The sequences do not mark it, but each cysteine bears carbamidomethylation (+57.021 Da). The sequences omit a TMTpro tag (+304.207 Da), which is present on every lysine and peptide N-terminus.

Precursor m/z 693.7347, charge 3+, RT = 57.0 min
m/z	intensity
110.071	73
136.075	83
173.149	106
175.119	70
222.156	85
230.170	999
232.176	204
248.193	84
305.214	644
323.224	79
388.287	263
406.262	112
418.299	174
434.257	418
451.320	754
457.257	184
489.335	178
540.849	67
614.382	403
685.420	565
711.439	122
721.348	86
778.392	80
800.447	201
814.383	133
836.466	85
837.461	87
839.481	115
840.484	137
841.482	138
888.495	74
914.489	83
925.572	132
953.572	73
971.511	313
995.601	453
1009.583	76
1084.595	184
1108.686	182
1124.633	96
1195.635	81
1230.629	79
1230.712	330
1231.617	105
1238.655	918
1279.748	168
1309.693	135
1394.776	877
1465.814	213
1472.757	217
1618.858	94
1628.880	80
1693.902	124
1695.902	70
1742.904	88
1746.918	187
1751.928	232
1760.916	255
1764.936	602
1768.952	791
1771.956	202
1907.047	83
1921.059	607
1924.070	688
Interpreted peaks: 1394.776 b7, 451.320 y1, 305.214 intact tag, 685.420 y3, 995.601 b3, 434.257 b1, 614.382 y2, 971.511 y6, 1465.814 b8, 800.447 y4, 1084.595 y7, 1108.686 b4, 1279.748 b6, 406.262 a1, 914.489 y5, 136.075 imm Y, 1195.635 y8-18, 1628.880 b9
Proposed peptide: EKELGNDAYK 0.99
Mods: only the fixed ones
Elemental formula: C74[13C]21H154N16[15N]6O28
Precursor error: -0.3 ppm
Bond coverage: 8 of 9
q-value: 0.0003

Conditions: Taxonomy: Mus musculus. Conditions of this sample: material: chondrocytes; extract: total protein (unenriched); fraction: 02. Cleavage enzyme: trypsin. Measurements were performed with Orbitrap Fusion Lumos as the instrument.